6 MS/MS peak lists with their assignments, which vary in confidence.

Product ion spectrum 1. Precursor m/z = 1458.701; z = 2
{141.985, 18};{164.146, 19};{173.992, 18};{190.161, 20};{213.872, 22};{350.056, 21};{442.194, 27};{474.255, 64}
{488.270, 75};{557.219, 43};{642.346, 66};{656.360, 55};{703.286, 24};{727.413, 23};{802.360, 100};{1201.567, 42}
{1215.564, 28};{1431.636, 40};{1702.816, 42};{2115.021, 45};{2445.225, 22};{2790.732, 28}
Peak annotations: y4 474.255, y6 642.346, y13 1201.567, y15 1431.636, y18 1702.816, y22 2115.021, b7 703.286, b8 802.360, b6-H2O 557.219
Proposed peptide: DSGDTVQVGEIIGTISE[Methyl]GAGESSAPAPTEK (prob. 0.30)
Neutral mass: 2915.387 Da

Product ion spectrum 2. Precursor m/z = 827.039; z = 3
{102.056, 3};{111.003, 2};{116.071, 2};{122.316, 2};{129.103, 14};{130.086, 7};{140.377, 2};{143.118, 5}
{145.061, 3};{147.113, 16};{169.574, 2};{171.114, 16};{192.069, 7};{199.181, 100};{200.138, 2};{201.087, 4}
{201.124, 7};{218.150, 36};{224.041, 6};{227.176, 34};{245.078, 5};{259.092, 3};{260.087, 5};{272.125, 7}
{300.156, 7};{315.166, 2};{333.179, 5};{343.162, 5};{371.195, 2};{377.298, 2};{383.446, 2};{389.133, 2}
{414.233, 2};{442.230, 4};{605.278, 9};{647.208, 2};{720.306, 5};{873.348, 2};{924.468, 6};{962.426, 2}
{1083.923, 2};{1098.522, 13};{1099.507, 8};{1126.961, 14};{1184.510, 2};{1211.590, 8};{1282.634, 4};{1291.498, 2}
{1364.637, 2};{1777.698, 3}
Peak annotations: y1 147.113, y2 218.150, y3 333.179, y5 605.278, y6 720.306, y8 962.426, b2 227.176, y1-H2O 129.103, y1-NH3 130.086, y2-H2O 200.138, y2-NH3 201.124, y3-H2O 315.166, a2 199.181, int SG 145.061, int DE 245.078, int EE 259.092, int SGD 260.087, int SGDE 389.133, immonium E 102.056
Proposed peptide: ILSGDEEEIEMRDLEDEE[Methyl]DAK (prob. 0.20) / ILSGDEEEIEMRDLEDE[Methyl]EDAK (prob. 0.20)
Positional isomers that this scan does not fully resolve.
Neutral mass: 2478.095 Da

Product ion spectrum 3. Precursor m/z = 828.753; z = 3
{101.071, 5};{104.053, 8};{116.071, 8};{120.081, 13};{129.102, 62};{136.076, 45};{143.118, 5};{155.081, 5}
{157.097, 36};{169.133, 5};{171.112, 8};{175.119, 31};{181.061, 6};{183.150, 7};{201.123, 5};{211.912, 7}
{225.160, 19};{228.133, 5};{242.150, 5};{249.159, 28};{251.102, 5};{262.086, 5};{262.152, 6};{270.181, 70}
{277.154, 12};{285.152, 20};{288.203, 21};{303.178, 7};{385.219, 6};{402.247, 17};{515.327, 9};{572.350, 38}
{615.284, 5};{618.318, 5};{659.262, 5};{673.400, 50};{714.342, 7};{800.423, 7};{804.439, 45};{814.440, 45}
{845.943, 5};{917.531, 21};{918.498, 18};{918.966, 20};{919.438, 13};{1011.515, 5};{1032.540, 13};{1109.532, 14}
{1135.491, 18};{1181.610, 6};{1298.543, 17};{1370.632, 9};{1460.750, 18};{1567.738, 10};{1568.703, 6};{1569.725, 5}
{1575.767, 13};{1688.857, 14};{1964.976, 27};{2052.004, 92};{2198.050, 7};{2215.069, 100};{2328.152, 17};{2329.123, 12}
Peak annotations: y1 175.119, y2 303.178, y3 402.247, y4 515.327, y5 572.350, y6 673.400, y7 804.439, y8 917.531, y12 1460.750, y13 1575.767, y14 1688.857, y16 1964.976, y17 2052.004, y18 2215.069, y19 2328.152, b2 157.097, b3 270.181, b13 1567.738, y3-NH3 385.219, y18-NH3 2198.050, a2 129.102, int GI-CO 143.118, int GI 171.112, int VQ 228.133, int IY-CO 249.159, int YS 251.102, int IY 277.154, immonium Q 101.071, immonium M 104.053, immonium F 120.081, immonium Y 136.076
Proposed peptide: GVIYSEFIDREE[Methyl]DIMTGIVQR (prob. 0.30) / GVIYSEFIDRE[Methyl]EDIMTGIVQR (prob. 0.30) / GVIYSEFIDR[Methyl]EEDIMTGIVQR (prob. 0.20) / GVIYSEFID[Methyl]REEDIMTGIVQR (prob. 0.05)
Positional isomers that this scan does not fully resolve.
Neutral mass: 2483.237 Da

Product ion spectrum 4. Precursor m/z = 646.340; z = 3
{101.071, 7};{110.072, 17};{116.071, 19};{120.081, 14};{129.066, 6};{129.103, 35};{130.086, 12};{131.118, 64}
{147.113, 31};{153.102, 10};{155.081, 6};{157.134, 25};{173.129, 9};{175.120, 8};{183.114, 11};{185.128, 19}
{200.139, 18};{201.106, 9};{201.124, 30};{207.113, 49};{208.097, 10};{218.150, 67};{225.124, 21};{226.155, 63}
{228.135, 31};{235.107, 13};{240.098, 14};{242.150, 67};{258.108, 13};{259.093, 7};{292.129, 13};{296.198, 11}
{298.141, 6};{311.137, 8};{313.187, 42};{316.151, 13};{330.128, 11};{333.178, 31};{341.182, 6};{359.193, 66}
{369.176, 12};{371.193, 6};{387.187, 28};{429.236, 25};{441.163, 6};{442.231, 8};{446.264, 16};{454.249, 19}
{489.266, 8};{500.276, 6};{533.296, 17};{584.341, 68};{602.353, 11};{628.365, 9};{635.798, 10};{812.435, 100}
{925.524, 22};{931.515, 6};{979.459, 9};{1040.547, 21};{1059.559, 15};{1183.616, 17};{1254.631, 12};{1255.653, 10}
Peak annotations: y1 147.113, y3 359.193, y5 584.341, y7 812.435, y8 925.524, y9 1040.547, y11 1254.631, b2 242.150, b3 313.187, y1-H2O 129.103, y1-NH3 130.086, y3-H2O 341.182, b2-NH3 225.124, int AE[Methyl]D 330.128, int LEQ 371.193, int QALE 442.231, int PMPK 454.249, immonium Q 101.071
Proposed peptide: LQALEQAE[Methyl]DLPMPKPDK (prob. 0.85)
Modified residues: methylation on E8
Intensity explained: 40%
Neutral mass: 1935.998 Da

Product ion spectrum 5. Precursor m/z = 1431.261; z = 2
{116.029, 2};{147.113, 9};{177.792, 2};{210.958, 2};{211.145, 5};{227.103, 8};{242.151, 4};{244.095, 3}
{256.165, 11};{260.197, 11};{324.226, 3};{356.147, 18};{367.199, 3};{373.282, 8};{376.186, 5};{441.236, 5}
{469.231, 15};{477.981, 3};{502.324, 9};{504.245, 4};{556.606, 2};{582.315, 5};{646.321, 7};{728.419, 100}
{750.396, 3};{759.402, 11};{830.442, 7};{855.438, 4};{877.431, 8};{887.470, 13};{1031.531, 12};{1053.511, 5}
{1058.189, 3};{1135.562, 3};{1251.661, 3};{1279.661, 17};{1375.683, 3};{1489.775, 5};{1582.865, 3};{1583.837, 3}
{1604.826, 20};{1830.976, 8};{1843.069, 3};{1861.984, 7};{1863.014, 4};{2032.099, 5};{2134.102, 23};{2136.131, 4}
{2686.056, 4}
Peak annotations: y1 147.113, y2 260.197, y3 373.282, y4 502.324, y6 728.419, y9 1031.531, y14 1604.826, y17 1861.984, y19 2032.099, b3 256.165, b6 646.321, b7 759.402, b8 830.442, b9 887.470, b18 1830.976, b21 2134.102, y13-H2O 1489.775, int IP 211.145, int PE 227.103, int QL 242.151, int DQ 244.095, int IPI 324.226, int PEE 356.147, int LFD 376.186, int PEEI 469.231, int LFDQ 504.245, int PEEII 582.315
Proposed peptide: AALFDQLAGISGIPILLDTSDPEEIIK and a sodium ion in place of a proton (+21.982 Da), position not fixed by the fragments (prob. 0.90)
Neutral mass: 2860.507 Da

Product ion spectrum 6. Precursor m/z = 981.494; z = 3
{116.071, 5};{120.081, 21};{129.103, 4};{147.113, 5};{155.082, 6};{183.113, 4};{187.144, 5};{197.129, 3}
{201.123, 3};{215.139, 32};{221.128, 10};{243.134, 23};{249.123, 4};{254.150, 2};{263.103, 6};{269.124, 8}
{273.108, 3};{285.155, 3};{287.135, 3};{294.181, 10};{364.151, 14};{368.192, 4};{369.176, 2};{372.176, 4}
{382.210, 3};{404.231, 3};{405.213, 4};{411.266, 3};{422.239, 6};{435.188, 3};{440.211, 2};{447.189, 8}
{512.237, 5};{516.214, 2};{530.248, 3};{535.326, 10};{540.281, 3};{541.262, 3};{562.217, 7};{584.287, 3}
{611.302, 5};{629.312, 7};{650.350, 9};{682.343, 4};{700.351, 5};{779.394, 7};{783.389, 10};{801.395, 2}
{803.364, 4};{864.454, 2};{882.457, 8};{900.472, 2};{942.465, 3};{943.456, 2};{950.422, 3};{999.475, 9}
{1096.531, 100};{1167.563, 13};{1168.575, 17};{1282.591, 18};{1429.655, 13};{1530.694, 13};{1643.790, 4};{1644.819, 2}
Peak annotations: y1 147.113, y2 294.181, y3 422.239, y4 535.326, y5 650.350, y6 779.394, y7 942.465, y8 999.475, y9 1096.531, y10 1167.563, y10^2+ 584.287, y11 1282.591, y12 1429.655, y13 1530.694, y14 1643.790, b2 243.134, b3 372.176, b5 530.248, b6 629.312, b7 700.351, b8 801.395, b9 900.472, y1-H2O 129.103, y3-H2O 404.231, y3-NH3 405.213, b5-H2O 512.237, b6-H2O 611.302, b7-H2O 682.343, b8-H2O 783.389, b9-H2O 882.457, b12-H2O 1168.575, a2 215.139, int PG 155.082, int TV-H2O 183.113, int TV 201.123, int TF-CO 221.128, int TF 249.123, int FD 263.103, int GQT-H2O 269.124, int E[Methyl]E 273.108, int VGQ 285.155, int GQT 287.135, int TFD 364.151, int TFDA 435.188, int PGYE 447.189, int PGYED 562.217, immonium F 120.081
Proposed peptide: VE[Methyl]EGTVATVGQTIITFDAPGYEDLQFK (prob. 0.85)
Modified residues: methylation on E2
Intensity explained: 90%
Neutral mass: 2941.460 Da

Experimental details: Species sampled: Bacillus subtilis subsp. subtilis str. 168. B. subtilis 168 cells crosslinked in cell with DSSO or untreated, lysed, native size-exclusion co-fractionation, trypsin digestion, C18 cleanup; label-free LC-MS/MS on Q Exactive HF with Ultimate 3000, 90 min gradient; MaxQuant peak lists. The protein sample was treated with trypsin for digestion.